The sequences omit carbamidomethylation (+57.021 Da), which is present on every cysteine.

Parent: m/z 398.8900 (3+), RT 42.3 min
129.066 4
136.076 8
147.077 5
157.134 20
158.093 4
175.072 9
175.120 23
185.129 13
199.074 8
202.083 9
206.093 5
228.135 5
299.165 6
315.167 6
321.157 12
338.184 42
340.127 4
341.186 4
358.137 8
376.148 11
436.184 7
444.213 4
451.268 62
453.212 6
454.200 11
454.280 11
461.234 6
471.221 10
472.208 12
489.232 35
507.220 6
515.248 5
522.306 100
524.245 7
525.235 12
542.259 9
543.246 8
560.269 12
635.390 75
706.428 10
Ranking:
#1 SSSNLALALYR [99%]
Mods: none; Mass error: +6.5 ppm; Matched intensity: 84%; Backbone bonds with an ion: 8 of 10; Species: Homo sapiens; Precursor neutral mass: 1193.648 Da; Stretches of unproven order: S3-N4
Peak assignments: [(136.076, "imm. Y"), (147.077, "a2"), (157.134, "internal LA-CO"), (158.093, "y1-NH3"), (175.072, "b2"), (175.120, "y1"), (185.129, "internal LA"), (202.083, "internal SN"), (228.135, "internal NL"), (315.167, "internal SNL"), (321.157, "y2-NH3"), (338.184, "y2"), (358.137, "b4-H2O"), (376.148, "b4"), (451.268, "y3"), (461.234, "a5"), (471.221, "b5-H2O"), (472.208, "b5-NH3"), (489.232, "b5"), (522.306, "y4"), (542.259, "b6-H2O"), (543.246, "b6-NH3"), (560.269, "b6"), (635.390, "y5"), (706.428, "y6")]

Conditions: Origin (species): Homo sapiens. Protein digestion was performed with trypsin. Fragmentation mode: HCD.